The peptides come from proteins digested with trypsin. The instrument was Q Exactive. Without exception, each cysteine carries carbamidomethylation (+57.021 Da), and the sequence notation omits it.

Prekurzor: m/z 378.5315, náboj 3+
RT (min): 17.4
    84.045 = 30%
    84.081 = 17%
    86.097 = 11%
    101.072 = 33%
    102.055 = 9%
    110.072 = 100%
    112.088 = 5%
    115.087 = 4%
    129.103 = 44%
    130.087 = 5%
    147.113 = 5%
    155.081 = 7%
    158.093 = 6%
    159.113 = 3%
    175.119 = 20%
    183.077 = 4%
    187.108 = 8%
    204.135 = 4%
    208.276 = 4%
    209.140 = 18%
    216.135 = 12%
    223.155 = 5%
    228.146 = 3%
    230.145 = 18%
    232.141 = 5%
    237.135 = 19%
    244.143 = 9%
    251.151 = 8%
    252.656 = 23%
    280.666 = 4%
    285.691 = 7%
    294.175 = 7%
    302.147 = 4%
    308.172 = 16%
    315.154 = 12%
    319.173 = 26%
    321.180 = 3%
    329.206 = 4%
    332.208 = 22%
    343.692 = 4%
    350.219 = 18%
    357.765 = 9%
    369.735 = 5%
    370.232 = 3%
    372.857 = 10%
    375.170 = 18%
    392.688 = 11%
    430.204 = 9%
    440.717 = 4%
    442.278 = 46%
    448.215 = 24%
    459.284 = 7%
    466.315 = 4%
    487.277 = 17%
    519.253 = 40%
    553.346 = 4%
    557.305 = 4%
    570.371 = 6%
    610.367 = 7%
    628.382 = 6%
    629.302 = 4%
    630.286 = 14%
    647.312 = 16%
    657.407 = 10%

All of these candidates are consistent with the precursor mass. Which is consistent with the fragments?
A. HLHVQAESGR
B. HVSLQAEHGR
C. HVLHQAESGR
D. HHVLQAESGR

Answer: C, HVLHQAESGR. Matched fragment ions of the b and y series: 11 for A, 3 for B, 13 for C and 10 for D.

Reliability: 99%
Ions assigned:
immonium E-H2O	84.045
immonium L/I	86.097
immonium Q	101.072
immonium E	102.055
immonium H	110.072
immonium R-NH3	112.088
y1-NH3	158.093
y1	175.119
a2	209.140
internal-LH-CO	223.155
y2	232.141
b2	237.135
b4++	244.143
internal-LH	251.151
y3-NH3	302.147
b5++	308.172
y6-H2O++	315.154
y3	319.173
b3-H2O	332.208
b6++	343.692
b3	350.219
prec-NH3+++	372.857
y7++	392.688
y4-H2O	430.204
y8-NH3++	440.717
y4	448.215
a4	459.284
b4	487.277
y5	519.253
y6-H2O	629.302
y6-NH3	630.286
y6	647.312